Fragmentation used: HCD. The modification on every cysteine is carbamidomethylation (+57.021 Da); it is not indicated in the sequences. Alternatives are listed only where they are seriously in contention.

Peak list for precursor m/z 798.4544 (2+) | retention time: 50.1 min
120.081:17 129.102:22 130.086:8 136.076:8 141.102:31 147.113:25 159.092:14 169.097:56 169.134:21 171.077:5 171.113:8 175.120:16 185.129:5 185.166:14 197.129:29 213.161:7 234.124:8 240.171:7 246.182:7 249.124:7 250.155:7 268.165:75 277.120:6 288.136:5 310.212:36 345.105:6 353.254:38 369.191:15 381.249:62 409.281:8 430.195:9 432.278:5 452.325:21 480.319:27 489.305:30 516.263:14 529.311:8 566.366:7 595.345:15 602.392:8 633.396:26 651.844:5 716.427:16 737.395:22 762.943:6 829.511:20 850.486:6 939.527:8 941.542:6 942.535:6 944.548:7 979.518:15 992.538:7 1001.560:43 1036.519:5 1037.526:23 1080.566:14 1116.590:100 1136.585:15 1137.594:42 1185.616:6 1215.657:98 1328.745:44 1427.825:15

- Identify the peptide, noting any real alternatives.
  - APVLVDGDLNLGSVVK [99%]

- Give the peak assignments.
  1116.590 (y11), 1215.657 (y12), 268.165 (b3), 381.249 (b4), 169.097 (b2), 1328.745 (y13), 1001.560 (y10), 353.254 (a4), 310.212 (internal PVL), 141.102 (a2), 489.305 (y5), 197.129 (internal PV), 480.319 (b5), 147.113 (y1), 129.102 (y1-H2O), 169.134 (internal PV-CO), 452.325 (a5), 829.511 (y8), 716.427 (y7), 1427.825 (y14), 595.345 (b6), 185.166 (internal VL-CO), 171.113 (internal LG), 130.086 (y1-NH3), 602.392 (y6), 409.281 (internal PVLV), 246.182 (y2), 213.161 (internal VL), 944.548 (y9), 250.155 (b3-H2O), 240.171 (a3), 762.943 (y15^2), 432.278 (y4)

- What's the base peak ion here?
  Ion: y11. m/z: 1116.590. Corresponds to the last 11 residues (DGDLNLGSVVK), charge 1+.